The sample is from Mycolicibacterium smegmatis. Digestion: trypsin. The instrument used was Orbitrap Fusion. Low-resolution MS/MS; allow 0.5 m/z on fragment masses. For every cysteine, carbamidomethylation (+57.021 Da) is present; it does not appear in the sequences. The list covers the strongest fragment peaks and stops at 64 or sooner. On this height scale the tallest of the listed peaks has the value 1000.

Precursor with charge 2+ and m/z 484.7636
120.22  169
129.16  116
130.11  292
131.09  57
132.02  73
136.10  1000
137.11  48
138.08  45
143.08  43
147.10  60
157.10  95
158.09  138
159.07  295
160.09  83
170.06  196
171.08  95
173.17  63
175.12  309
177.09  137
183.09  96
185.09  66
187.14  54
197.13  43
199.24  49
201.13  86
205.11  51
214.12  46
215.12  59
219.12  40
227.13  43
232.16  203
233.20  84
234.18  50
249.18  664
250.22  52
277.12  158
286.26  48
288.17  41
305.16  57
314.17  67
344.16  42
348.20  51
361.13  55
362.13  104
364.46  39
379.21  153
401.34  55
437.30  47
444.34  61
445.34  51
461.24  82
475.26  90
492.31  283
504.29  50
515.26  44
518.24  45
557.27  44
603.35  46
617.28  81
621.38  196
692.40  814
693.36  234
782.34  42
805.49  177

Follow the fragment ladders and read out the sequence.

The 2+ precursor at m/z 484.7636 corresponds to a neutral mass of 967.513 Da.

In the y series, reading runs from the C-terminus and begins at water plus a proton (19.018):
y1 175.12: +156.10 = R
y3 379.21: +204.09 = a gap (could be F + G, or G + M(+15.99), in either order)
y4 492.31: +113.10 = L/I
y5 621.38: +129.07 = E
y6 692.40: +71.02 = A
y7 805.49: +113.09 = L/I
From: last y ion; to: whole peptide (MH+); difference: 163.03 = Y

b ions, from the N-terminus, starting at a proton (1.007):
b2 277.12: +276.11 = a gap (could be E + F, or E + M(+15.99), or L/I + Y, in either order)
b3 348.20: +71.08 = A

Combined: YLAEL<204.09>R. These steps give only the mass of each gap. Mass does not tell L from I, so L stands for either.

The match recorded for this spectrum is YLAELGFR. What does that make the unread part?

- GF: calculated 204.090, observed 204.09
The whole peptide comes to 967.513 Da, against 967.513 measured.

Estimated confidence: 99%
Interpreted peaks: 120.22 (immonium F), 157.10 (y1-H2O), 158.09 (y1-NH3), 175.12 (y1), 249.18 (a2), 277.12 (b2), 305.16 (y2-NH3), 348.20 (b3), 361.13 (y3-H2O), 362.13 (y3-NH3), 379.21 (y3), 475.26 (y4-NH3), 492.31 (y4), 603.35 (y5-H2O), 621.38 (y5), 692.40 (y6), 693.36 (y6 M+1), 805.49 (y7)